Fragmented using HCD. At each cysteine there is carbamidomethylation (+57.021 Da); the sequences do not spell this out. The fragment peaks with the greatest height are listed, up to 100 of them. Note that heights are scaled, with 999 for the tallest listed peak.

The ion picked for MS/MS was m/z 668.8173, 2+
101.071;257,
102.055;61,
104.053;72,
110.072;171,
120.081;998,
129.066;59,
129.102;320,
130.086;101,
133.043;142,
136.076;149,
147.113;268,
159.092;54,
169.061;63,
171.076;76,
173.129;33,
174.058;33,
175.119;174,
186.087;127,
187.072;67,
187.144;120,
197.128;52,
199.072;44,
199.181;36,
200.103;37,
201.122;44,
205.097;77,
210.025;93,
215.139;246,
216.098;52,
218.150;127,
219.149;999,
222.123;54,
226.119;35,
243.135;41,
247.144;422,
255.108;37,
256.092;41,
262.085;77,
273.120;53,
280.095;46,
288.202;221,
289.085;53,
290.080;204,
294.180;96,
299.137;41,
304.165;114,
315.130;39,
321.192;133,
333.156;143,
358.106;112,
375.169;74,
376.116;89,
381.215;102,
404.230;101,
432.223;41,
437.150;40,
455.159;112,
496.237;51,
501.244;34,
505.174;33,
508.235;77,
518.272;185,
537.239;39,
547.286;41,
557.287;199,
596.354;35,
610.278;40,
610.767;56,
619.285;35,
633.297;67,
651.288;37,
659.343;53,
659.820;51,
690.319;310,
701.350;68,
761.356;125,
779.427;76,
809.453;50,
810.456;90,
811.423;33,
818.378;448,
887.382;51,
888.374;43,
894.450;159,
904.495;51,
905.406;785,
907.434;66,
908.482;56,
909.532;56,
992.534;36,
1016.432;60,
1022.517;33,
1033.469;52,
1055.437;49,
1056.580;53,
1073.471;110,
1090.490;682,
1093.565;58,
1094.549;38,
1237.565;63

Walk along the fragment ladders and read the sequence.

Precursor record: m/z 668.8173 | charge 2+ | neutral mass 1335.620 Da.

y ladder from the C-terminus, baseline water + proton = 19.018:
y1 147.113: +128.095 = K
y2 218.150: +71.037 = A
y3 404.230: +186.080 = W
y4 518.272: +114.042 = N
y5 633.297: +115.025 = maybe D
y6 690.319: +57.022 = G
y7 761.356: +71.037 = A
y8 818.378: +57.022 = G
y9 905.406: +87.028 = S
y10 1033.469: +128.063 = Q
y11 1090.490: +57.021 = G
y12 1237.565: +147.075 = F
How far from the last y ion to MH+? 99.06 = V

b ions: N-terminus first, starting mass one proton (1.007):
b2 247.144: +246.137 = perhaps F + V (order unknown)
b3 304.165: +57.021 = G
b4 432.223: +128.058 = Q

Partial sequence: VFGQSGAG{115.025}NWAK.

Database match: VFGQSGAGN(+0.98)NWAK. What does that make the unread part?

N(+0.98) accounts for the 115.025 gap (calc. 115.027).
Its calculated mass is 1335.621 Da, and the precursor gives 1335.620.

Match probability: 98%
Matched peaks: Imm-Q = 101.071; Imm-F = 120.081; internal GA = 129.066; y1-H2O = 129.102; y1-NH3 = 130.086; y1 = 147.113; Imm-W = 159.092; internal GQ = 186.087; y2-NH3 = 201.122; internal FG = 205.097; internal QS = 216.098; y2 = 218.150; a2 = 219.149; b2 = 247.144; internal GQS-H2O = 255.108; internal GQS = 273.120; b3 = 304.165; internal FGQ = 333.156; y3 = 404.230; b4 = 432.223; b5-H2O = 501.244; y10-H2O 2+ = 508.235; y4 = 518.272; y11-NH3 2+ = 537.239; y12-H2O 2+ = 610.278; y12-NH3 2+ = 610.767; y12 2+ = 619.285; y5 = 633.297; y6 = 690.319; y7 = 761.356; y8 = 818.378; y9 = 905.406; y10 = 1033.469; y11-NH3 = 1073.471; y11 = 1090.490; y12 = 1237.565